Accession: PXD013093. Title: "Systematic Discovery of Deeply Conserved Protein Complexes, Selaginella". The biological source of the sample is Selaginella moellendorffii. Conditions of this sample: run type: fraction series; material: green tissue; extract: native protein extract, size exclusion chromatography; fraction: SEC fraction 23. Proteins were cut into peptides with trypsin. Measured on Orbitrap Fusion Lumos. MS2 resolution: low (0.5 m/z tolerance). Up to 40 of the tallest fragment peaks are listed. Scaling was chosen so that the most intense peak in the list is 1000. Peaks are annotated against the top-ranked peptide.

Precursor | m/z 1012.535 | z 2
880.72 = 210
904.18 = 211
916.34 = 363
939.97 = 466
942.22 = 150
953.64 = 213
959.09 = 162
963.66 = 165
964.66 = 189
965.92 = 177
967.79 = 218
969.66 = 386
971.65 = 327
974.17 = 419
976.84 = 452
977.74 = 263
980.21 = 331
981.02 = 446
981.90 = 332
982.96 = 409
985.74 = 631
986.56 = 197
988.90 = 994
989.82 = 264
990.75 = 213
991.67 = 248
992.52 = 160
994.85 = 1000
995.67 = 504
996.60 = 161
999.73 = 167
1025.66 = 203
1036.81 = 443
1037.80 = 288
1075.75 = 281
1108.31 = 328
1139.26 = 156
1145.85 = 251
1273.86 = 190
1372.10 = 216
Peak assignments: b8 880.72 | y9 988.90 | y9 13C 989.82 | b9 1036.81 | b9 13C 1037.80 | b12-H2O 1273.86 | y12 1372.10
Call: GHVTEEVQRPGTPLYNVK [60%]
Observed mass: 2023.055 Da